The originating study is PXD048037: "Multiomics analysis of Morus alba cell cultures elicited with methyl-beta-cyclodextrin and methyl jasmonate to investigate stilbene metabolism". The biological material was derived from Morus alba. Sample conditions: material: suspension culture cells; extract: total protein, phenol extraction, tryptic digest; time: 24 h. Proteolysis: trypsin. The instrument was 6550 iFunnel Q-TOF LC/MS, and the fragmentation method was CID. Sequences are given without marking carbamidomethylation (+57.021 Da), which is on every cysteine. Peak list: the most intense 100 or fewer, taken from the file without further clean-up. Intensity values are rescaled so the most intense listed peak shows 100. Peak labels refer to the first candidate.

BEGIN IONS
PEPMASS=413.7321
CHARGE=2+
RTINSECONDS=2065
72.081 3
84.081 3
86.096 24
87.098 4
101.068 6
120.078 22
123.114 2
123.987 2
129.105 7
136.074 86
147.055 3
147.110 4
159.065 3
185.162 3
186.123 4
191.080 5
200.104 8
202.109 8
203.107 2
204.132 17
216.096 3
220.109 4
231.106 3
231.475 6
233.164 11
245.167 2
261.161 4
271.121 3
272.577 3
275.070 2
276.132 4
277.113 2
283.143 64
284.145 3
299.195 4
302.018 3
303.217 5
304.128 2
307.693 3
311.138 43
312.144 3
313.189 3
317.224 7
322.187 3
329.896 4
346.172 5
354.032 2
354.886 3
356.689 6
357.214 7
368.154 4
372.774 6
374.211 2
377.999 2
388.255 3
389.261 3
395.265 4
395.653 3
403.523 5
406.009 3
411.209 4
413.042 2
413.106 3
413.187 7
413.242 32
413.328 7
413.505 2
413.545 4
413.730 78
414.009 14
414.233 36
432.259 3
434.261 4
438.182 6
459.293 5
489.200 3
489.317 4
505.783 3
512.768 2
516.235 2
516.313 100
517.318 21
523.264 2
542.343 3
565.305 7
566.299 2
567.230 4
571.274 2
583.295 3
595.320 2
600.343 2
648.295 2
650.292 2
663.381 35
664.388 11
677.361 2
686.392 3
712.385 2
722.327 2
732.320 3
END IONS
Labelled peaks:
ion	m/z
y1	147.110
y2	204.132
y3	317.224
y4	388.255
y5	459.293
y6	516.313
y7	663.381
b2	311.138
b3	368.154
y2-H2O	186.123
a2	283.143
int(GAA)	200.104
int(FGA)	276.132
int(GAAI)	313.189
imm(K-NH3)	84.081
imm(L/I)	86.096
imm(F)	120.078
imm(Y)	136.074
imm(L/I) M+1	87.098
a2 M+1	284.145
b2 M+1	312.144
y6 M+1	517.318
y7 M+1	664.388
Sequence: YFGAAIGK
Match probability: 0.90
Elemental formula: C40H59N9O10; Precursor error: +13.5 ppm; Explained intensity: 53%; Cleavages seen: 7 of 7; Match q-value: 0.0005